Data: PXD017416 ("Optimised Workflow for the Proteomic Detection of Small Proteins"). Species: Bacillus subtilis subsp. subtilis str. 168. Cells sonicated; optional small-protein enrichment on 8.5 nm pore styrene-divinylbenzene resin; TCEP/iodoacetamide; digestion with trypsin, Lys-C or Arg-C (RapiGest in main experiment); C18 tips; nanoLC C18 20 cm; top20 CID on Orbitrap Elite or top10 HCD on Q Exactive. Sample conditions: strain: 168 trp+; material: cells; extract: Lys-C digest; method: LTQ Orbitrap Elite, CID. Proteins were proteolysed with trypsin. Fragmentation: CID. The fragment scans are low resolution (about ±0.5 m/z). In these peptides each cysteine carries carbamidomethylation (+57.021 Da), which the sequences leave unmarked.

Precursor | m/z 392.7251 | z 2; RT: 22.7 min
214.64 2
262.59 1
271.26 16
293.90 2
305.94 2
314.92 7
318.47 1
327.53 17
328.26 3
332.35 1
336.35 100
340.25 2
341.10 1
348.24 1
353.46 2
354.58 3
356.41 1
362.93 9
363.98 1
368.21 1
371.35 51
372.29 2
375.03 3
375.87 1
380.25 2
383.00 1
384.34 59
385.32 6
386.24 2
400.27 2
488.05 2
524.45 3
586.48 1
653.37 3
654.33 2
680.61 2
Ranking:
1. RDAGIPR | 85%
2. something unlisted | 15%
Molecular formula: C32H57N13O10
Matched intensity: 0%
Backbone bonds with an ion: 0 of 6
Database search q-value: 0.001
Protein match: T7SS effector LXG polymorphic toxin (P5658_08395, A0AC61ZZN0)
Position in protein: 433-439
Precursor neutral mass: 783.436 Da
Residues whose order the peaks leave open: R1-R7
Labelled peaks: nothing assigned